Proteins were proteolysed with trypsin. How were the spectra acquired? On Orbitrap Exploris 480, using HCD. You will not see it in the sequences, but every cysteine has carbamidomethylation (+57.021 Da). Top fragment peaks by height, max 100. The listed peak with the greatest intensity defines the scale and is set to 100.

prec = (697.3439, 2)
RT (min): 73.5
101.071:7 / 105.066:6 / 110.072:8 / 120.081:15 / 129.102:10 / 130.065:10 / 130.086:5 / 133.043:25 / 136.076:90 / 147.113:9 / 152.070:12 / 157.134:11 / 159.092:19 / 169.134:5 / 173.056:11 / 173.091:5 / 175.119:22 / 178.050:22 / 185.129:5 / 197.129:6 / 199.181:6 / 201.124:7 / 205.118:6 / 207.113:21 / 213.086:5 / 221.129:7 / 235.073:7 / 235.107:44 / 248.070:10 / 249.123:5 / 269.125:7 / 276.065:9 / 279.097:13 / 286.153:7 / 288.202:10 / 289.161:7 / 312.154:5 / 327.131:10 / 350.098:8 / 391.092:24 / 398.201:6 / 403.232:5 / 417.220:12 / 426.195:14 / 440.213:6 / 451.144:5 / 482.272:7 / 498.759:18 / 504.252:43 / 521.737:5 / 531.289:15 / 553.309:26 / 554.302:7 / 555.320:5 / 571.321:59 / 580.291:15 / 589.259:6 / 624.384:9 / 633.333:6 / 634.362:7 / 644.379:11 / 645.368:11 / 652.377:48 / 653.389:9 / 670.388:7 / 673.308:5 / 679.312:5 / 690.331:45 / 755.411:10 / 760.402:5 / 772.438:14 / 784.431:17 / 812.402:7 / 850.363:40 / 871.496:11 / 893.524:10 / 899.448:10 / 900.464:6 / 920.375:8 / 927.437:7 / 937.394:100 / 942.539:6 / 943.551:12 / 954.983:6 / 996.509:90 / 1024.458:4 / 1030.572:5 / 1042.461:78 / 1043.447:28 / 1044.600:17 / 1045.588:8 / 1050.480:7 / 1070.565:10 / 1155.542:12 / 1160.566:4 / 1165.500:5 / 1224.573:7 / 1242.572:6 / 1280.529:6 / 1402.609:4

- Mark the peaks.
  175.119 [y1 +R], 288.202 [y2 +I], 571.321 [y5 +PGE], 670.388 [y6 +V], 784.431 [y7 +N], 996.509 [y9 +PD], 498.759 [y9^2], 580.291 [y10^2 +Y], 235.107 [b2 +YA], 553.309 [y5-H2O], 652.377 [y6-H2O], 207.113 [a2], 327.131 [internal-PDN], 426.195 [internal-PDNV], 136.076 [immonium Y]

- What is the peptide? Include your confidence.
  #1 YAYPDNVPGEIR (confidence 99%)
Another precursor seems to contribute: ERPVAVCDDISCWSQNR (3+), giving 286.153 [b2], 289.161 [y2], 417.220 [y3], 482.272 [b4], 504.252 [y4], 690.331 [y5], 812.402 [b7], 850.363 [y6], 927.437 [b8], 937.394 [y7], 1042.461 [b9], 1050.480 [y8], 1155.542 [b10], 1165.500 [y9], 1242.572 [b11], 1280.529 [y10], 1402.609 [b12]